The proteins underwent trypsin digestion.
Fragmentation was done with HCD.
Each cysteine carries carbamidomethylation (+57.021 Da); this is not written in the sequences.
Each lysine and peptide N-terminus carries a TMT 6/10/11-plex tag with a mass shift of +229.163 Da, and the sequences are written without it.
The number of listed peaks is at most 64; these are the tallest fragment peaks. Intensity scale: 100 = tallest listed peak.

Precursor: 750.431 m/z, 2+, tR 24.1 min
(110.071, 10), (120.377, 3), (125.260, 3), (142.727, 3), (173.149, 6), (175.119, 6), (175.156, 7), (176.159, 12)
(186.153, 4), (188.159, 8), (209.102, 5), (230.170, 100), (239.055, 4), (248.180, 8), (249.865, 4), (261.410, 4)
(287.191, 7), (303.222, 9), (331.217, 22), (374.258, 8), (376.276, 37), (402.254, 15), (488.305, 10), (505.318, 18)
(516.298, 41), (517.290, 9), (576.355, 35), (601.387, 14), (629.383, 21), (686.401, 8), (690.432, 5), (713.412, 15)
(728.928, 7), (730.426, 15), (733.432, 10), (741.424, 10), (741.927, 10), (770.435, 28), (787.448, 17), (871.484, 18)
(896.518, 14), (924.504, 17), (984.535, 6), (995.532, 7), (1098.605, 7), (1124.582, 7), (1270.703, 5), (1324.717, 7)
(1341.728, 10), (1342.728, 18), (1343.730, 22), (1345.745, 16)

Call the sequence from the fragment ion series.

With a charge of 2+, the precursor at m/z 750.431 amounts to 1498.847 Da as a neutral molecule.

Reading the y ions from the C-terminus, with water plus a proton (19.018) as the start:
y1 376.276: +357.258 = K(+229.16)
y2 505.318: +129.042 = E
y3 576.355: +71.037 = A
y4 713.412: +137.057 = H
y5 770.435: +57.023 = G
y6 871.484: +101.049 = T
y8 1098.605: +227.121 = a gap that may be A + R, or L/I + N, or Q + V (this step gives no order)
The last y ion falls 401.25 short of MH+, which corresponds to a gap that may be A + T, after taking off the terminal +229.16 (this step gives no order)

Reading the b ions from the N-terminus, with a proton (1.007) as the start:
b1 331.217: +330.210 = T with the terminal +229.16
b2 402.254: +71.037 = A
b3 516.298: +114.044 = N
b4 629.383: +113.085 = L/I
b5 730.426: +101.043 = T
b6 787.448: +57.022 = G
b7 924.504: +137.056 = H
b8 995.532: +71.028 = A
b9 1124.582: +129.050 = E
From the last b ion up to MH+ less water: 357.26 = K(+229.16)

The assignment is TANLTGHAEK, and calculation gives its mass as 1498.851 Da. Telling L from I takes more than these masses.

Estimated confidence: almost certain
Fragment annotation: 376.276: y1+, 505.318: y2+, 576.355: y3+, 713.412: y4+, 770.435: y5+, 871.484: y6+, 1098.605: y8+, 331.217: b1+, 402.254: b2+, 516.298: b3+, 629.383: b4+, 730.426: b5+, 787.448: b6+, 924.504: b7+, 995.532: b8+, 1124.582: b9+, 303.222: a1+, 374.258: a2+, 488.305: a3+, 601.387: a4+, 896.518: a7+, 741.424: precursor-H2O++, 741.927: precursor-NH3++, 209.102: int HA, 110.071: immonium H, 230.170: cleaved tag